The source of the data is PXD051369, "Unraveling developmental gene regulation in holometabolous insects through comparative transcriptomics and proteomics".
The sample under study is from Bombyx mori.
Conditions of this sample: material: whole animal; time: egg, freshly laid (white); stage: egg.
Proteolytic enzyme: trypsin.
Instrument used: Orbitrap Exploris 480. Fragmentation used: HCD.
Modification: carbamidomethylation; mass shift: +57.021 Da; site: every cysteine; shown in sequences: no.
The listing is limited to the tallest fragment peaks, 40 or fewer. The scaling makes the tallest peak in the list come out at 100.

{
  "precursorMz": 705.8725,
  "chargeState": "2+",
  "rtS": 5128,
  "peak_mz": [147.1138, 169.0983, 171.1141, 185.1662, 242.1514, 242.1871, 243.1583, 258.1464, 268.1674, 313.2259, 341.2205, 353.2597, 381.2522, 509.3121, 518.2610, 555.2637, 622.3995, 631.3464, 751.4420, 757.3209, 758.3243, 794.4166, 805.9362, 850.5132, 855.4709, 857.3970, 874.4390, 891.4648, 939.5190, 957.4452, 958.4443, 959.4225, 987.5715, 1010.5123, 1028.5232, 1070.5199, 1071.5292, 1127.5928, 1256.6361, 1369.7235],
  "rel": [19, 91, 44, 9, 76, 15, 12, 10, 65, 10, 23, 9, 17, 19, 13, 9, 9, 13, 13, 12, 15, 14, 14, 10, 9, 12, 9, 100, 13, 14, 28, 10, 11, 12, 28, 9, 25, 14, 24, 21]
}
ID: AVAVITVSDTCFK
Probability correct: 99%
Could also be: none
Chemical formula: C62H103N15O20S; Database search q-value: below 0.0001; Protein: Gephyrin (BmGphn, A0A2Z6BY24); Protein positions: 4-16; Organism: Bombyx mori; Residues the ladder does not order: A1-V2, T6-V7, S8-D9, T10-F12
Labelled peaks: 147.1138: y_1, 171.1141: b_2, 242.1514: b_3, 313.2259: a_4, 341.2205: b_4, 555.2637: y_4, 757.3209: y_6, 939.5190: b_10-H2O, 957.4452: y_8, 1070.5199: y_9